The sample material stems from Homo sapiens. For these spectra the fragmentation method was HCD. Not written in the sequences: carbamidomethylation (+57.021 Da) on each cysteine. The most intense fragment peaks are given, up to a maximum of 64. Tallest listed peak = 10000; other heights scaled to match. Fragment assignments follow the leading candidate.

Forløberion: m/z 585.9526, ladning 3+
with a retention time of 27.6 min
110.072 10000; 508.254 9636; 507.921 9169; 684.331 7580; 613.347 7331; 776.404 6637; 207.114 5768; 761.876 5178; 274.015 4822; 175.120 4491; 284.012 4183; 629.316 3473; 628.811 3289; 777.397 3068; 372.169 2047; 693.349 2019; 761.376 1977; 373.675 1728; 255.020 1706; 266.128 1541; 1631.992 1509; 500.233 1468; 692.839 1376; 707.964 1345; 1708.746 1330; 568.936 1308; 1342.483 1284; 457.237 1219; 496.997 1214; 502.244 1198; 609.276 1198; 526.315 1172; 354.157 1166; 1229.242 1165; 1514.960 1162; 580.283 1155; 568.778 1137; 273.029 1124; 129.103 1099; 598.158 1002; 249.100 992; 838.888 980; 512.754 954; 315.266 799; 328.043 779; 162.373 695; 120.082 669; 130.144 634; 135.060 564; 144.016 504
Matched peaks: {"y1": 175.12, "y4": 526.32, "y5": 613.35, "y6": 776.40, "y7^2": 457.24, "y10^2": 628.81, "y11^2": 692.84, "y12^2": 761.38, "y12^3": 507.92, "b3": 372.17, "b4": 500.23, "y8-NH3^2": 512.75, "y11-NH3^2": 684.33, "b3-H2O": 354.16, "a2": 207.11, "prec-NH3^3": 580.28, "int HQ": 266.13, "immonium H": 110.07, "immonium F": 120.08, "y12^3 13C": 508.25, "y10^2 13C": 629.32}
ID: SFHQSQQHYSTLHR - 99%
PTMs: none
Error: +7.0 ppm
Explained intensity: 64%
Protein: Calcium homeostasis modulator protein 5 (CALHM5, Q8N5C1)